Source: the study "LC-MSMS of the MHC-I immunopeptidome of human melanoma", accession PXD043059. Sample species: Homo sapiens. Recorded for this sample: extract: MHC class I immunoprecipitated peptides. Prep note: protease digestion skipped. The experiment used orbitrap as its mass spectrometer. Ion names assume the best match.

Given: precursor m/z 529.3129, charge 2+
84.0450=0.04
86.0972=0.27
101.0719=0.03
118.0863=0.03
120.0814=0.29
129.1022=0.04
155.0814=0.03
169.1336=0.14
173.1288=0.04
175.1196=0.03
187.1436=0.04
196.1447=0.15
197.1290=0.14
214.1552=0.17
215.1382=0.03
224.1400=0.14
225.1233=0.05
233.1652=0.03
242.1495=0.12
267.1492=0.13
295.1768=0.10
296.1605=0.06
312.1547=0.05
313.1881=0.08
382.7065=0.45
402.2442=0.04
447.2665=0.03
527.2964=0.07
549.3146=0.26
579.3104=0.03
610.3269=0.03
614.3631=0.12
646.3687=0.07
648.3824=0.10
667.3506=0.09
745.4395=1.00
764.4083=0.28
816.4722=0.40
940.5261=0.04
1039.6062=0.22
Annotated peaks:
imm(Q-17): 84.0450
imm(L/I): 86.0972
a1: 101.0719
y1: 118.0863
imm(F): 120.0814
internal PV-28: 169.1336
internal PV: 197.1290
a2: 214.1552
b2-18: 224.1400
b2-17: 225.1233
b2: 242.1495
b3-18: 295.1768
b3-17: 296.1605
b3: 313.1881
y3: 402.2442
y4: 549.3146
y5: 648.3824
y6: 745.4395
y7: 816.4722
Call: QLAPVFQRV
Certainty: secure
Close rivals: nothing close
Formula: C49H80N14O12; Calculated monoisotopic mass: 1056.6080 Da; Precursor error: +3.1 ppm; Explained intensity: 63%; Source protein: Conserved oligomeric Golgi complex subunit 8 (COG8, Q96MW5); Location: 366-374